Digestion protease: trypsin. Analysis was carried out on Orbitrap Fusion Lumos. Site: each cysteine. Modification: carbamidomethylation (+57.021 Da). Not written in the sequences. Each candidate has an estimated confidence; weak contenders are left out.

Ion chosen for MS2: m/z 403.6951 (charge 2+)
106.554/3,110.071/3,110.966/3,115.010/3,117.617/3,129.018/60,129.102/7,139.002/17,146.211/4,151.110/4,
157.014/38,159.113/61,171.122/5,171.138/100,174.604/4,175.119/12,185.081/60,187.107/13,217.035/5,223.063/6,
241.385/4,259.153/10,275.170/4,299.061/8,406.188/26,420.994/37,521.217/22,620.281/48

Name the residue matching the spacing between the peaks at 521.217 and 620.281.
The spacing of 99.064 matches valine (V), whose residue mass is 99.068.

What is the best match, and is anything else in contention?
SVVDCAR 0.98

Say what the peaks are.
m/z 159.113: a2
m/z 175.119: y1
m/z 187.107: b2
m/z 406.188: y3
m/z 521.217: y4
m/z 620.281: y5

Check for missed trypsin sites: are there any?
Zero missed sites.